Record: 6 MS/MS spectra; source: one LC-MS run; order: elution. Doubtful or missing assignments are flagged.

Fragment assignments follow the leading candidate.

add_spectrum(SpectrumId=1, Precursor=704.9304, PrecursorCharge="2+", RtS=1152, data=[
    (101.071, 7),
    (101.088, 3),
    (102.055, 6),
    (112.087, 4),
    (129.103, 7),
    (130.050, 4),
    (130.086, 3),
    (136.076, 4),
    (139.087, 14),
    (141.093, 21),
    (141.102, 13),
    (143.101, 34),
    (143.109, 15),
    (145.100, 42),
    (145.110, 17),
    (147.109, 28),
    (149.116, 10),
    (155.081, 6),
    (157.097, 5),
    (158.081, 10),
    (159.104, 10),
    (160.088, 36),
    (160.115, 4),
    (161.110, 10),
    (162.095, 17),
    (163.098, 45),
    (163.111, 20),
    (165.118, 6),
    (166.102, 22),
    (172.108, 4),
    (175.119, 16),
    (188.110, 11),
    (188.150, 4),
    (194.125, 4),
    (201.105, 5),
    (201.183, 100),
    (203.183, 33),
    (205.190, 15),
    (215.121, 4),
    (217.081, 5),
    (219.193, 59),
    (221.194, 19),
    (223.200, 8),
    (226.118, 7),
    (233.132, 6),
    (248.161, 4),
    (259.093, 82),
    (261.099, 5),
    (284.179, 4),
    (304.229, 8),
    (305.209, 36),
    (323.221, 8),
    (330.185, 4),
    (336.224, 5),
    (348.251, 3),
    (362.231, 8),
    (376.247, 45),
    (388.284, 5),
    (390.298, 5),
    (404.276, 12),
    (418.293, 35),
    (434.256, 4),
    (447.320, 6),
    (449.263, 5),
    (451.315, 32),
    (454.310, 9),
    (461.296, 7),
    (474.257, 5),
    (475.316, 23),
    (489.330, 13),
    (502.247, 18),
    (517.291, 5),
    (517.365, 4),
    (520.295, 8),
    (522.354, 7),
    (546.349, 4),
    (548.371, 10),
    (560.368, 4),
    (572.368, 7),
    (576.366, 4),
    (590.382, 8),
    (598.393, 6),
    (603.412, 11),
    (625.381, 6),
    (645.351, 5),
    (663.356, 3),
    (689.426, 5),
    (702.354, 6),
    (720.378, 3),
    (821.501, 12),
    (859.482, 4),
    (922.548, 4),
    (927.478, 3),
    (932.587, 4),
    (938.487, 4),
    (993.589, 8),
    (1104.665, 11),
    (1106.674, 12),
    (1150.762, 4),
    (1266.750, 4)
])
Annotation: no assignments
Interpretation: unidentified

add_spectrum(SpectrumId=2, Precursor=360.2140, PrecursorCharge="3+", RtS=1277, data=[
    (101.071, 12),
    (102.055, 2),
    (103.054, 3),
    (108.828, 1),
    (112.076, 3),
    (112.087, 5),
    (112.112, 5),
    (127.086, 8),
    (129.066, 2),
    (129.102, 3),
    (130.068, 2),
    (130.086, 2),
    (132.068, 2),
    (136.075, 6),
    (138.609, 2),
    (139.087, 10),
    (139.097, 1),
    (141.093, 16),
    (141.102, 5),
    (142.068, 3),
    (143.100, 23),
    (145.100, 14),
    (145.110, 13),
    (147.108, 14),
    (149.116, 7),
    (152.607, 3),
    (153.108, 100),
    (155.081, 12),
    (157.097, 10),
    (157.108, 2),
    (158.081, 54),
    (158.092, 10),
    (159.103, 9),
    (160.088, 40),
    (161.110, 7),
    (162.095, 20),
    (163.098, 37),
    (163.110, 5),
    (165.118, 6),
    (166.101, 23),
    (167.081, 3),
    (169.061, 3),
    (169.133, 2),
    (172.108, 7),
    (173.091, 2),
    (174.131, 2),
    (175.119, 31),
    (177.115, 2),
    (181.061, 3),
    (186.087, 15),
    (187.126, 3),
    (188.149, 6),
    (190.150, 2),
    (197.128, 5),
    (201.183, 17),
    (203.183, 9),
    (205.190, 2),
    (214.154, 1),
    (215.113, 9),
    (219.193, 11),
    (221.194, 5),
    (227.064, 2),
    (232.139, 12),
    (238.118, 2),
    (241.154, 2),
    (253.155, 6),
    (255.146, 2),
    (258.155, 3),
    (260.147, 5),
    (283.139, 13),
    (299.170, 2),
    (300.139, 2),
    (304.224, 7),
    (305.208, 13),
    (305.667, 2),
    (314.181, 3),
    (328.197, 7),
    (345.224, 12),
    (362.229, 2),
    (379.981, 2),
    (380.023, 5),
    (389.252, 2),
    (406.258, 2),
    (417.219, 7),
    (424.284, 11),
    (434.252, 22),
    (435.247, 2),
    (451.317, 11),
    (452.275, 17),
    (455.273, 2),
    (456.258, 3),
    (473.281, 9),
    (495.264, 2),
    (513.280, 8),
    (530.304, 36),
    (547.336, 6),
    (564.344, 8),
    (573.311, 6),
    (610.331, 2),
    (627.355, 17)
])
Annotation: 101.071: Imm-Q | 112.087: Imm-R-NH3 | 157.108: y1-H2O | 158.092: y1-NH3 | 175.119: y1 | 215.113: y2-NH3 | 232.139: y2 | 283.139: internal PGQ | 299.170: internal GQI | 305.667: y6-NH3++ | 314.181: y6++ | 328.197: y3-NH3 | 345.224: y3 | 424.284: a1 | 452.275: b1 | 455.273: y4-H2O | 456.258: y4-NH3 | 473.281: y4 | 513.280: y5-NH3 | 530.304: y5 | 610.331: y6-NH3 | 627.355: y6
Interpretation: (itraq8)-FPGQIGR, 0.95

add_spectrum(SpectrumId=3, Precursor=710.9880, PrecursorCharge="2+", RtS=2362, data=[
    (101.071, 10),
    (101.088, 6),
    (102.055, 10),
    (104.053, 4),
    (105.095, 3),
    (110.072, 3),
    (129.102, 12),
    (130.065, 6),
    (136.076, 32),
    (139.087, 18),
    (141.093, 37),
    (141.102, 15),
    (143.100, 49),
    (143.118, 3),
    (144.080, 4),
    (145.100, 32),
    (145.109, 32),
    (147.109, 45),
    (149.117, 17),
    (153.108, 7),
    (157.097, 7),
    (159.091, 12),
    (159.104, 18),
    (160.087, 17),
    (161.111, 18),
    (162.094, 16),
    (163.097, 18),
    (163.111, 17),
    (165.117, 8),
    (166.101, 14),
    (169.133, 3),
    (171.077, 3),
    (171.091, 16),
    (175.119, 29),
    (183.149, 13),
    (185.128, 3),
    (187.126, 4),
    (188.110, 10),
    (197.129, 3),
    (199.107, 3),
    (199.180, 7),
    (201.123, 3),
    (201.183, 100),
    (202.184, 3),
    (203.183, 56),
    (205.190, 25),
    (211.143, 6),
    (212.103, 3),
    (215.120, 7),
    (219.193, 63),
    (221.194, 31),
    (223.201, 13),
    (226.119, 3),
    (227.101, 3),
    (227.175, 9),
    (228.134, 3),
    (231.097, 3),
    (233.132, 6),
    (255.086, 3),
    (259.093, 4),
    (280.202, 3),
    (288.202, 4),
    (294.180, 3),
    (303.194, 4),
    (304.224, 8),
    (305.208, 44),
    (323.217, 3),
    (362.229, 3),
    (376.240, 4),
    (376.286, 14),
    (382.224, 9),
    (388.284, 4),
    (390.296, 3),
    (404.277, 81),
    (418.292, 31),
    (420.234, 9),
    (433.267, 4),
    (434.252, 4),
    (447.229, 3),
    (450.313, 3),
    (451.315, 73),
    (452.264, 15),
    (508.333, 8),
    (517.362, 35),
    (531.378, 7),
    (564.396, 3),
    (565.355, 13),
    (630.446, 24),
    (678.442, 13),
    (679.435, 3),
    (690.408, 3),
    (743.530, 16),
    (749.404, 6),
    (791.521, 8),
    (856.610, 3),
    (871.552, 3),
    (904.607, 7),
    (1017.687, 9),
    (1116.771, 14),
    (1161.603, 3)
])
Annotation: 305.208: cleaved tag | 376.286: a1 | 404.277: b1 | 451.315: y1 | 517.362: b2 | 565.355: y2 | 630.446: b3 | 678.442: y3 | 743.530: b4 | 791.521: y4 | 856.610: b5 | 904.607: y5 | 1017.687: y6
Interpretation: (itraq8)-VILLLNK(itraq8), 0.85

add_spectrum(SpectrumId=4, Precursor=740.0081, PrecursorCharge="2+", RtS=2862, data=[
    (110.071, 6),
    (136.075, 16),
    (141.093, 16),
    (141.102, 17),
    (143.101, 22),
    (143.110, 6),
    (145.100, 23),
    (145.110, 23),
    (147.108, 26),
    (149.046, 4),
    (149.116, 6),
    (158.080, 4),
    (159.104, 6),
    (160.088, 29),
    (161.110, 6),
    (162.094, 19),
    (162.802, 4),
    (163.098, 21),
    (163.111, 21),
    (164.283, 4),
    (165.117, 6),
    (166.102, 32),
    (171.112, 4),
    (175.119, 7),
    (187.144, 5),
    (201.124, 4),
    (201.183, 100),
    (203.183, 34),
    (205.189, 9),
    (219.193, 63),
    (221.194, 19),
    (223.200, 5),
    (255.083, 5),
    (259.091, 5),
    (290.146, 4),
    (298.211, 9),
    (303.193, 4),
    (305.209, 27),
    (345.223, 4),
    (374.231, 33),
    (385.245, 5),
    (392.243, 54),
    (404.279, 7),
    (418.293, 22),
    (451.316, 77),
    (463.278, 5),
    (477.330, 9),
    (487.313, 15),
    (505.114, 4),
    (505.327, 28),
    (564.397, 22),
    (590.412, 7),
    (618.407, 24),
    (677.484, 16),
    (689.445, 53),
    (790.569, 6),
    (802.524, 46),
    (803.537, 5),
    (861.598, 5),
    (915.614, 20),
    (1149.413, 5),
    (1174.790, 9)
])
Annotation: 298.211: internal ILA | 305.209: cleaved tag | 392.243: b1 | 451.316: y1 | 477.330: a2 | 487.313: b2-H2O | 505.327: b2 | 564.397: y2 | 590.412: a3 | 618.407: b3 | 677.484: y3 | 689.445: b4 | 790.569: y4 | 802.524: b5 | 861.598: y5 | 915.614: b6
Interpretation: (itraq8)-SILALLLK(itraq8), 0.95

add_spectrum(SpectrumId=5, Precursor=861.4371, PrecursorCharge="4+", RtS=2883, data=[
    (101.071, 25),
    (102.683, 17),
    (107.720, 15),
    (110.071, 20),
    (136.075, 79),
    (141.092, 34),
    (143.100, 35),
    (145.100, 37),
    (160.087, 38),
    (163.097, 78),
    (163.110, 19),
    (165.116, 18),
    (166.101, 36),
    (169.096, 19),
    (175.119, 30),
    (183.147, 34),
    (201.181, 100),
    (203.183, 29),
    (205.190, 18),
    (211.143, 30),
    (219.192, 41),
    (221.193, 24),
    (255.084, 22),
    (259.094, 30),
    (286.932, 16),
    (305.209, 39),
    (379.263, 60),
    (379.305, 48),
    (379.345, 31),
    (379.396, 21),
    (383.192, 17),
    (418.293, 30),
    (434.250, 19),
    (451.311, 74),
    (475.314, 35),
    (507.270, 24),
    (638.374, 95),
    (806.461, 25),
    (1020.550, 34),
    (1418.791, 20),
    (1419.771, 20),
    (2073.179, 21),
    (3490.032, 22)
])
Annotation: no assignments
Interpretation: none found

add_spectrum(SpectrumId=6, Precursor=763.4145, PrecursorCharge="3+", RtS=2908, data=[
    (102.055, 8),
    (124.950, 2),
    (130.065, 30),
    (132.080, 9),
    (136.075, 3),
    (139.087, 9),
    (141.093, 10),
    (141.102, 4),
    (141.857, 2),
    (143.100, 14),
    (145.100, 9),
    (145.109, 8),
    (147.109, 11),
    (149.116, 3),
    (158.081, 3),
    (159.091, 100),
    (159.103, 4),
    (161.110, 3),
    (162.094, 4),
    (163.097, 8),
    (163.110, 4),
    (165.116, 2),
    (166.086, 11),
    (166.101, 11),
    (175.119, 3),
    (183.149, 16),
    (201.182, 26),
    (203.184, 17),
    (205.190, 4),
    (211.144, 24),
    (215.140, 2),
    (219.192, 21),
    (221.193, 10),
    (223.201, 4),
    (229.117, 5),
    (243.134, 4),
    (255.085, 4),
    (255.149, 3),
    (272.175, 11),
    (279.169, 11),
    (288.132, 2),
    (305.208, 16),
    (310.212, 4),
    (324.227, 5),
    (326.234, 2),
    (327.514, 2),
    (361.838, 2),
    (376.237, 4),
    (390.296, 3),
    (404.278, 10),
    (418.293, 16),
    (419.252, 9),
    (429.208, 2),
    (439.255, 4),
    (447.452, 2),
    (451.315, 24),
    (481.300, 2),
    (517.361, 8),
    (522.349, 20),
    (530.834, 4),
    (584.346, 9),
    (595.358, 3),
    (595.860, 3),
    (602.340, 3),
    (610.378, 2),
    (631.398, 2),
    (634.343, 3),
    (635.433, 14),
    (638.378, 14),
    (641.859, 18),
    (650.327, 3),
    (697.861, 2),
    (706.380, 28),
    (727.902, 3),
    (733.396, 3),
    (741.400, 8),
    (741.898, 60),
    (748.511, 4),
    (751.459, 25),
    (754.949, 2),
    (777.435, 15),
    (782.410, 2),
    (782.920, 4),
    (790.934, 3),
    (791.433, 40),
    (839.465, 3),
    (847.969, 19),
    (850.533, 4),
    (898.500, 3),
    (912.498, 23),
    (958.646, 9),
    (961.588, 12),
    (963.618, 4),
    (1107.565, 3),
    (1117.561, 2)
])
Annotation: 102.055: Imm-E | 159.091: Imm-W | 166.086: y1 | 279.169: y2 | 305.208: cleaved tag | 419.252: b1 | 429.208: internal LEW | 584.346: b5++ | 634.343: b3 | 641.859: b6++ | 697.861: b7-NH3++ | 706.380: b7++ | 733.396: b8-NH3++ | 741.898: b8++ | 782.920: b9-NH3++ | 791.433: b9++ | 839.465: b10-NH3++ | 847.969: b10++ | 912.498: b11++
Interpretation: (itraq8)-NTNTK(itraq8)DEAVLEWLF, 0.99

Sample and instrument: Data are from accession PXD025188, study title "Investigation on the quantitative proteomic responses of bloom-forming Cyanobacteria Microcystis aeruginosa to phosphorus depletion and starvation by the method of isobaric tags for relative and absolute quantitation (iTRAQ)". Species: Microcystis aeruginosa. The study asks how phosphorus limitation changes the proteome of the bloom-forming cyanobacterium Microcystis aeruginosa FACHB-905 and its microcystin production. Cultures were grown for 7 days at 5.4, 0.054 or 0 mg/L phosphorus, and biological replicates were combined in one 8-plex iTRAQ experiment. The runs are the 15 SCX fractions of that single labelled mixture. Experimental condition: strain: FACHB-905; material: cells; medium: BG-11 with varied phosphorus; time: 7 days; mixed conditions: phosphorus 5.4 mg/L (2 replicates), 0.054 mg/L (3 replicates), 0 mg/L (3 replicates); fraction: SCX fraction 6. Proteins were digested with trypsin. These are HCD spectra acquired on Q Exactive HF.